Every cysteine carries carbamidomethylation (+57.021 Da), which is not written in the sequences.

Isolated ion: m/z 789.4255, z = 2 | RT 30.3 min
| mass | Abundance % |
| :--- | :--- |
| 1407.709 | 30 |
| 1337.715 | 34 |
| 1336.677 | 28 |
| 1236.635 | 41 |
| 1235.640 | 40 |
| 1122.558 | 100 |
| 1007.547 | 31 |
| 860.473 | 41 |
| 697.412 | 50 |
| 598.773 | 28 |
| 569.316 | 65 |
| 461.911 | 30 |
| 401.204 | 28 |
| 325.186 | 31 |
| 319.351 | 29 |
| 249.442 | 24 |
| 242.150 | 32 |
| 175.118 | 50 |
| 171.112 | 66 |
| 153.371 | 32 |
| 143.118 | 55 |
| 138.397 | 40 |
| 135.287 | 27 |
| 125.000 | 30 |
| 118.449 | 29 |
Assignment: AVATIDFYKGHTVR
Probability correct: 99%
Calculated mass: 1576.8362 Da
Precursor mass error: +0.2 ppm
Matched intensity: 66%
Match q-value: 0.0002
Observed mass: 1576.836 Da
Peak annotations: 143.118 a2+ | 171.112 b2+ | 175.118 y1+ | 242.150 b3+ | 325.186 b4-H2O+ | 401.204 int ATID | 569.316 y5+ | 697.412 y6+ | 860.473 y7+ | 1007.547 y8+ | 1122.558 y9+ | 1235.640 y10+ | 1236.635 y10+ 13C | 1336.677 y11+

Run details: Derived from Aspergillus brasiliensis CBS 101740. Sample details: strain: CBS 101740; material: conidia; treatment: pulsed light; dose: 1.24 J/cm2. The peptides come from proteins digested with trypsin. The instrument used was Q Exactive HF.